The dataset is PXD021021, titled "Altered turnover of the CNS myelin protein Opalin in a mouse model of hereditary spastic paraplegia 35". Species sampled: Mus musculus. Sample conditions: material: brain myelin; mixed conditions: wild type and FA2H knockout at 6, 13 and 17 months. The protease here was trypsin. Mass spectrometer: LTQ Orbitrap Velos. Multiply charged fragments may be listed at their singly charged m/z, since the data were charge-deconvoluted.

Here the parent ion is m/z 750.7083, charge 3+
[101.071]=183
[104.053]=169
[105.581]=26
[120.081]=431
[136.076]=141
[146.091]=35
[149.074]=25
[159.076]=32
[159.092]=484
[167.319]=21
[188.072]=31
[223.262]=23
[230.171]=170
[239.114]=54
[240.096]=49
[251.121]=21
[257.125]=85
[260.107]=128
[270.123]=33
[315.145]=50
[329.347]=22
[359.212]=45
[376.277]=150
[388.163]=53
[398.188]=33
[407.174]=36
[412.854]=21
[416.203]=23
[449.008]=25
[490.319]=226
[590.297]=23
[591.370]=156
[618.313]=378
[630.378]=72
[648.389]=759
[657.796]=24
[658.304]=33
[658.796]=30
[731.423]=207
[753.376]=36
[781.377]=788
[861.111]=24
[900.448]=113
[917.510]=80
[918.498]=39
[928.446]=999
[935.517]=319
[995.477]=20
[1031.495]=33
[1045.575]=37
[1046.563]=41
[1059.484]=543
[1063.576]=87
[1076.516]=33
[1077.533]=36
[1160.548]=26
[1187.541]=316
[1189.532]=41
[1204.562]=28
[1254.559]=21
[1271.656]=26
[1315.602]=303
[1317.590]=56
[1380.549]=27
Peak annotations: imm. Q 101.071 | imm. M 104.053 | imm. F 120.081 | imm. Y 136.076 | internal-TG 159.076 | imm. W 159.092 | cleaved tag 230.171 | internal-QQ 257.125 | internal-MQ 260.107 | internal-QW 315.145 | b1 359.212 | y1 376.277 | internal-MQQ 388.163 | internal-FMQ 407.174 | y2 490.319 | y3 591.370 | b3 618.313 | y4-18 630.378 | y4 648.389 | y5-18 731.423 | b4 781.377 | a5 900.448 | y6-18 917.510 | y6-17 918.498 | b5 928.446 | y6 935.517 | a6 1031.495 | b6 1059.484 | y7 1063.576 | b7 1187.541 | b8 1315.602
Top candidate: [TMT6plex]-EMQYFMQQWTGTNK[TMT6plex] 99%
Theoretical neutral mass: 2249.1015 Da; Precursor error: +0.7 ppm; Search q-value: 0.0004; Protein match: Microtubule-associated protein 1B (Map1b, P14873); Protein's organism: Mus musculus; Order taken from the database: M2-Q3, W9-T10